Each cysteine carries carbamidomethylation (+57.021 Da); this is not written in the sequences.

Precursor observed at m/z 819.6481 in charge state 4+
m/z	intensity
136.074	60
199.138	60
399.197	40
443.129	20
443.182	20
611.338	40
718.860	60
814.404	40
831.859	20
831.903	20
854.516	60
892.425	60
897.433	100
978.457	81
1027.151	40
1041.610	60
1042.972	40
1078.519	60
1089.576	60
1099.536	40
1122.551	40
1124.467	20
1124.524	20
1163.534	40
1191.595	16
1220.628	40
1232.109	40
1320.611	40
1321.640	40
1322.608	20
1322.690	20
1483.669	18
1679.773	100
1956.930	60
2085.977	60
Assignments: imm. Y 136.074 | b7-NH3++ 399.197 | y13++ 718.860 | b7 814.404 | b8-H2O 897.433 | y17++ 978.457 | y18++ 1042.972 | b9 1078.519 | y10 1089.576 | y19++ 1099.536 | b10 1191.595 | y11 1220.628 | y15 1679.773
Call: VVGDKWETYLEYLQDDTMTEGDALDKLK
Certainty: probable
Modifications: none | Formula: C145H223N33O51S | Calculated monoisotopic mass: 3274.5591 Da | Share of listed intensity explained: 47% | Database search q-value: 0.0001 | Precursor neutral mass: 3274.563 Da

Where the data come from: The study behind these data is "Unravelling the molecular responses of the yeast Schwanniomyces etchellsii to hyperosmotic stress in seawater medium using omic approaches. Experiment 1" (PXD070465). Peptides were generated by digestion with trypsin. Data were collected on TripleTOF 6600+.